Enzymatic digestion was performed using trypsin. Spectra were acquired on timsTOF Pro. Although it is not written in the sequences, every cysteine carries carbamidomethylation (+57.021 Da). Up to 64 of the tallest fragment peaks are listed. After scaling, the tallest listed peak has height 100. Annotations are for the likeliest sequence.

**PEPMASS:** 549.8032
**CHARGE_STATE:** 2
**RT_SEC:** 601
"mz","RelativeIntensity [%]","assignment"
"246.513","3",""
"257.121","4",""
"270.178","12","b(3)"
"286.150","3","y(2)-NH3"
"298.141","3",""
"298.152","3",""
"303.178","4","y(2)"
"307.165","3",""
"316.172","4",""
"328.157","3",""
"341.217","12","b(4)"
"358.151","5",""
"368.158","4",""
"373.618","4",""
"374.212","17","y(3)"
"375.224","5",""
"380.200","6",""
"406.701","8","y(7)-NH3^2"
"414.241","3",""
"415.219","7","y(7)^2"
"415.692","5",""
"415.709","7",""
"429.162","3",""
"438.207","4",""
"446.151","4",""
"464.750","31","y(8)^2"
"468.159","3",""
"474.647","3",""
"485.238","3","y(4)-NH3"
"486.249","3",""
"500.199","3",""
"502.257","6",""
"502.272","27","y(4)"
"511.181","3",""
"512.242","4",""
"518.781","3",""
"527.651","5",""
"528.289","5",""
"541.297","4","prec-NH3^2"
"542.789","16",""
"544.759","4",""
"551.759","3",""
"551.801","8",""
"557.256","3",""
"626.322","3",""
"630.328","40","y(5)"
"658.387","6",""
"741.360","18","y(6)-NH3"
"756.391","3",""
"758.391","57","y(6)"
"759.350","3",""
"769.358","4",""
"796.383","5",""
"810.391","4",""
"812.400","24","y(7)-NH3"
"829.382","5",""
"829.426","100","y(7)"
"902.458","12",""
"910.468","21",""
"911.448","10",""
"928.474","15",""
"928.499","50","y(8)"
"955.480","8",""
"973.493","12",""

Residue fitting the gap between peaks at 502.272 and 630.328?
Spacing 128.056 -> glutamine (Q), residue mass 128.059.

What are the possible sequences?
AVVAQQQAQR (high, 99%)

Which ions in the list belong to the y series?
y2, y3, y4, y5, y6, y7 and y8.

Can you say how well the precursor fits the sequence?
We calculate m/z 549.8044, so the error is -2.1 ppm.